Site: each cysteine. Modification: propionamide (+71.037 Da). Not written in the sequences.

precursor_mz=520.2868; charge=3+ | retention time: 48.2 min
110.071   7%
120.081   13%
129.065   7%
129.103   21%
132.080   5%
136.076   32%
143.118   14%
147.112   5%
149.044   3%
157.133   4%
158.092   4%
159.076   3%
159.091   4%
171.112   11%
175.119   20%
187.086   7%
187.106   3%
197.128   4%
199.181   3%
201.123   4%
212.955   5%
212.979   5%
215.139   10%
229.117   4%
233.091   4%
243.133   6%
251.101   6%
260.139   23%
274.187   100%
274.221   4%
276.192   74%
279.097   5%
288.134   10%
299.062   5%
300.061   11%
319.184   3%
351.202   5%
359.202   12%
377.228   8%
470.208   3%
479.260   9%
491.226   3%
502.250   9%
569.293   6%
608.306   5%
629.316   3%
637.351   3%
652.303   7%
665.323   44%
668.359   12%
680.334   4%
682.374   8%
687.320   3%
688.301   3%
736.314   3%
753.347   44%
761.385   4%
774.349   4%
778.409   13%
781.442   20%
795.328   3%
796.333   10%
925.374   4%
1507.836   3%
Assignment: VPKEN[Deamidated]VLIGEGAGFK (95%)
Modified residues: deamidation on N5
Molecular formula: C71H115N17O22
Theoretical neutral mass: 1557.8403 Da
Organism: Bos taurus
Fragment annotation:
m/z 120.081: immonium F
m/z 129.103: y1-H2O
m/z 147.112: y1
m/z 197.128: b2
m/z 351.202: y3
m/z 479.260: y5
m/z 569.293: b5
m/z 608.306: y6
m/z 665.323: y7
m/z 668.359: b6
m/z 761.385: y8-NH3
m/z 778.409: y8
m/z 781.442: b7

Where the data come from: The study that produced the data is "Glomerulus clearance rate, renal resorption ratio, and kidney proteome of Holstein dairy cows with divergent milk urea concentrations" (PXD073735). Species of origin: Bos taurus. Sample conditions: strain: German Holstein; material: kidney cortex and medulla; medium: total mixed ration, 15% crude protein. The peptides come from proteins digested with trypsin. Instrument for these spectra: Q Exactive HF.